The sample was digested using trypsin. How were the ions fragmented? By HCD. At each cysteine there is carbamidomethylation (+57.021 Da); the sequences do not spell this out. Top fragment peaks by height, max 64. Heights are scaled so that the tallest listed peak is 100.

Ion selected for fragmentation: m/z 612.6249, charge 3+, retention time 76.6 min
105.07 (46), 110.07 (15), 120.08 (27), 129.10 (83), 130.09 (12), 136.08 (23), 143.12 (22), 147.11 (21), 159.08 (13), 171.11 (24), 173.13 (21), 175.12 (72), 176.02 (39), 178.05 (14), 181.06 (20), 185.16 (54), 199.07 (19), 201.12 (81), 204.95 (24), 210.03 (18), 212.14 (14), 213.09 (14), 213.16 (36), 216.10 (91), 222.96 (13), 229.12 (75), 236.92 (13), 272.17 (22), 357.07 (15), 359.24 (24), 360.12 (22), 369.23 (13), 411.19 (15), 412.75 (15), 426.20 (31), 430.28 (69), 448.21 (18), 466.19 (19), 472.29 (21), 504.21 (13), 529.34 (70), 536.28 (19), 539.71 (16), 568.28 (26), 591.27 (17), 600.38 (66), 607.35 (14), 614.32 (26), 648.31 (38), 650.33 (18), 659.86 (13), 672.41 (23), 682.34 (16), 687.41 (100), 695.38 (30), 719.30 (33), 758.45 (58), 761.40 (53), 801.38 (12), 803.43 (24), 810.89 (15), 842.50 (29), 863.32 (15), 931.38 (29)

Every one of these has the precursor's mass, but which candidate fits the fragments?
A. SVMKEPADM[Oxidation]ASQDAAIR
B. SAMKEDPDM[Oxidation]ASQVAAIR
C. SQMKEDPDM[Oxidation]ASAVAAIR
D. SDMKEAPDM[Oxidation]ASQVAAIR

C, peptide SQMKEDPDM[Oxidation]ASAVAAIR.

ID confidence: 99%
Identified fragments: 175.12 is y(1); 199.07 is b(2)-NH3; 216.10 is b(2); 229.12 is b(4)-H2O++; 359.24 is y(3); 360.12 is internal PDM[Oxidation]; 430.28 is y(4); 466.19 is b(8)++; 504.21 is internal MKED; 529.34 is y(5); 539.71 is b(9)++; 600.38 is y(6); 687.41 is y(7); 719.30 is b(6); 758.45 is y(8); 810.89 is y(15)++; 931.38 is b(8)